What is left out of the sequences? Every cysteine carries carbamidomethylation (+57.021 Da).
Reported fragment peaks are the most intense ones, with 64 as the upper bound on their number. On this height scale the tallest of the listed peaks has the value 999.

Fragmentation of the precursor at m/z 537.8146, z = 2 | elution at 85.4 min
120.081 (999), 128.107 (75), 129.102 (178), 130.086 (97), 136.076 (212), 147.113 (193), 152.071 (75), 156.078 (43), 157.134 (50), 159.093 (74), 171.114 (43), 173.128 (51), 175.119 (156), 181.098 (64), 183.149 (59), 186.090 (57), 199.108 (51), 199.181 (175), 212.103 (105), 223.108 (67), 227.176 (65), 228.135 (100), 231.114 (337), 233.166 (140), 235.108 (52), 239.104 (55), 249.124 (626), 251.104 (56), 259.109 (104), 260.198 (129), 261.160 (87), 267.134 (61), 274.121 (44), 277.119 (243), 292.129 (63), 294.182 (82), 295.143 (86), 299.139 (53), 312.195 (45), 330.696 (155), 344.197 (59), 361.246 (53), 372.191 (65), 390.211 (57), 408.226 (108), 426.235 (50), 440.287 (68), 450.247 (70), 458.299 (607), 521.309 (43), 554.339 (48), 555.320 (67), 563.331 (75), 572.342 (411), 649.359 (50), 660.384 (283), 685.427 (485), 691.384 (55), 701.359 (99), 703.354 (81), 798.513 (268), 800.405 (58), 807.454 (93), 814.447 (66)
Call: EFIINPTLK
Probability: 0.50
Alternatives: EFIINPTIK - 0.50
The I/L forms fit the peaks equally well.
Neutral mass: 1073.615 Da
Fragment assignments under the best match:
120.081 999 imm(F)
128.107 75 ?
129.102 178 y1-H2O
130.086 97 y1-NH3
136.076 212 ?
147.113 193 y1
152.071 75 ?
156.078 43 ?
157.134 50 ?
159.093 74 ?
171.114 43 PT-CO internal
173.128 51 ?
175.119 156 ?
181.098 64 PT-H2O internal
183.149 59 ?
186.090 57 ?
199.108 51 PT internal
199.181 175 II-CO internal
212.103 105 NP internal
223.108 67 ?
227.176 65 II internal
228.135 100 IN internal
231.114 337 ?
233.166 140 FI-CO internal
235.108 52 ?
239.104 55 ?
249.124 626 a2
251.104 56 ?
259.109 104 b2-H2O
260.198 129 y2
261.160 87 FI internal
267.134 61 ?
274.121 44 ?
277.119 243 b2
292.129 63 ?
294.182 82 PTL-H2O internal
295.143 86 ?
299.139 53 ?
312.195 45 PTL internal
330.696 155 ?
344.197 59 ?
361.246 53 y3
372.191 65 b3-H2O
390.211 57 ?
408.226 108 ?
426.235 50 INPT internal
440.287 68 y4-H2O
450.247 70 ?
458.299 607 y4
521.309 43 ?
554.339 48 ?
555.320 67 y5-NH3
563.331 75 ?
572.342 411 y5
649.359 50 ?
660.384 283 ?
685.427 485 y6
691.384 55 ?
701.359 99 ?
703.354 81 ?
798.513 268 y7
800.405 58 ?
807.454 93 ?
814.447 66 ?

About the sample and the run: Material from Bombyx mori was analysed. The sample: material: whole animal; time: pupa, day 3 post-pupation; stage: pupa. The protease used was trypsin. The peptide ions were fragmented by HCD; the mass spectrometer was Orbitrap Exploris 480.